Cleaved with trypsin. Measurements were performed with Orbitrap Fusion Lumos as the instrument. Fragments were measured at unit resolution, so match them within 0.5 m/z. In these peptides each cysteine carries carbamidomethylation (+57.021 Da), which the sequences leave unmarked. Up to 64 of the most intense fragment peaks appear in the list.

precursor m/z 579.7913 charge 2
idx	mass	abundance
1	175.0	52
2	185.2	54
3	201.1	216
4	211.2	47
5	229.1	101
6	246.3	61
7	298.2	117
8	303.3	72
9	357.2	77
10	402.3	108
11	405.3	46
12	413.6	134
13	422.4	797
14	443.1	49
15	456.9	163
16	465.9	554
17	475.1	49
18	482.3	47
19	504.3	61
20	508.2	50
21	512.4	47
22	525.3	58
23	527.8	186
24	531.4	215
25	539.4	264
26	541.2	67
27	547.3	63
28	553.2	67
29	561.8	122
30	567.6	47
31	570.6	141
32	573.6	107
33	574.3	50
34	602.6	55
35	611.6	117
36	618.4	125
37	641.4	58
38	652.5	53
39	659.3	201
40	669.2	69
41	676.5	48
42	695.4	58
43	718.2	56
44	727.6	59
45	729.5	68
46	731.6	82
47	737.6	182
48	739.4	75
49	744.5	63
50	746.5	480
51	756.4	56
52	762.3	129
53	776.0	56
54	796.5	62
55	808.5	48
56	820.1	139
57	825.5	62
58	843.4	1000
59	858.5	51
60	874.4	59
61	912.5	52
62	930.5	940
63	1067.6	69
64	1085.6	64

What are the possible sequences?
{"EVSPSQEVQR": "99%"}

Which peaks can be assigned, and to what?
175.0: y1 +R | 303.3: y2 +Q | 402.3: y3 +V | 531.4: y4 +E | 659.3: y5 +Q | 746.5: y6 +S | 843.4: y7 +P | 422.4: y7++ | 930.5: y8 +S | 465.9: y8++ | 229.1: b2 +EV | 641.4: y5-H2O | 825.5: y7-H2O | 912.5: y8-H2O | 456.9: y8-H2O++ | 211.2: b2-H2O | 298.2: b3-H2O | 482.3: b5-H2O | 739.4: b7-H2O | 201.1: a2 | 570.6: prec-H2O++